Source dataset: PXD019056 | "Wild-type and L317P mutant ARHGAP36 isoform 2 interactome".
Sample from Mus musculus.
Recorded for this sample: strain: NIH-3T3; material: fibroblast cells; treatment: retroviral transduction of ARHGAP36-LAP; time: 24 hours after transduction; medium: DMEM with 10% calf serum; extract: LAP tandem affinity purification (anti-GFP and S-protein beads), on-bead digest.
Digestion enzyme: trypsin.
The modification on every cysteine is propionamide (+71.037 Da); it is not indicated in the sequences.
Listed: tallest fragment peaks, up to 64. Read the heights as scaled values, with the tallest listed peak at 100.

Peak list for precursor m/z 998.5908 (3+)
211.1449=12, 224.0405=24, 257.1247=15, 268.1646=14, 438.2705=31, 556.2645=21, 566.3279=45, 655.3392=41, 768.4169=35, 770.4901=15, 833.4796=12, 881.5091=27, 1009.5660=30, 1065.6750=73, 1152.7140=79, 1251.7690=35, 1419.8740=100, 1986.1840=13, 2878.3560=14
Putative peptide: AGPTSAAVLLQPLVQQPAVSPVVLIQGAIR (prob. 90%)
Molecular formula: C136H233N37O38
Calculated monoisotopic mass: 2992.7437 Da
Precursor error: +2.3 ppm
Matched intensity: 90%
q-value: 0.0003
Matched peaks:
211.1449=12 <internal-PL>, 224.0405=24 <unassigned>, 257.1247=15 <internal-QQ>, 268.1646=14 <internal-PAV>, 438.2705=31 <internal-QPLV>, 556.2645=21 <b7>, 566.3279=45 <internal-PLVQQ>, 655.3392=41 <b8>, 768.4169=35 <b9>, 770.4901=15 <y7>, 833.4796=12 <unassigned>, 881.5091=27 <b10>, 1009.5660=30 <b11>, 1065.6750=73 <y10>, 1152.7140=79 <y11>, 1251.7690=35 <y12>, 1419.8740=100 <y14>, 1986.1840=13 <unassigned>, 2878.3560=14 <unassigned>